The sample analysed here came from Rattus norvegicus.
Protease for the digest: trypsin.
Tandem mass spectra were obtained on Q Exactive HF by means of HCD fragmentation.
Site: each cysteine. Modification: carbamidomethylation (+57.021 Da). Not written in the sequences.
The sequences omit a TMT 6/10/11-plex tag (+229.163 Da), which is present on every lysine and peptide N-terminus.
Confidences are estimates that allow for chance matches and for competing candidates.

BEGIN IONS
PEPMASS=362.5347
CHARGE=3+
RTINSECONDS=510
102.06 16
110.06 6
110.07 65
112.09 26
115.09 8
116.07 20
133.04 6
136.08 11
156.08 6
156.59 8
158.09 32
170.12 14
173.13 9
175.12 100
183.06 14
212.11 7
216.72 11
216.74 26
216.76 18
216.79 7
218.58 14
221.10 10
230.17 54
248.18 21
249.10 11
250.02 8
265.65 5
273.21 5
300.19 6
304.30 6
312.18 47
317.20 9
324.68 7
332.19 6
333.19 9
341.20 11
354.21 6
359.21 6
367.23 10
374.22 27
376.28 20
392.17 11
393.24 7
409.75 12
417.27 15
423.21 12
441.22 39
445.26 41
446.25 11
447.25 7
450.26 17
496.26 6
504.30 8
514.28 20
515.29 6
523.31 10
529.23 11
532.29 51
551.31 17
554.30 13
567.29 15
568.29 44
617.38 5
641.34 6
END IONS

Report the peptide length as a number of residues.
The peptide is 8 residues long.

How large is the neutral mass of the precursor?
Subtract 1.00728 from the m/z and multiply the result by 3: 1084.582 Da.

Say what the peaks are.
y1 (175.12), y2 (312.18), y2++ (156.59), y3 (441.22), y4 (554.30), y5 (641.34), b1 (317.20), b2 (374.22), b3 (445.26), b4 (532.29), y1-NH3 (158.09), y3-H2O (423.21), y3-H2O++ (212.11), b4-H2O (514.28), a3 (417.27), a4 (504.30), Imm-E (102.06), Imm-H (110.07), Imm-R-NH3 (112.09), intact tag (230.17)

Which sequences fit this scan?
SGASLEHR
P(correct): 99%
Competing matches: nothing close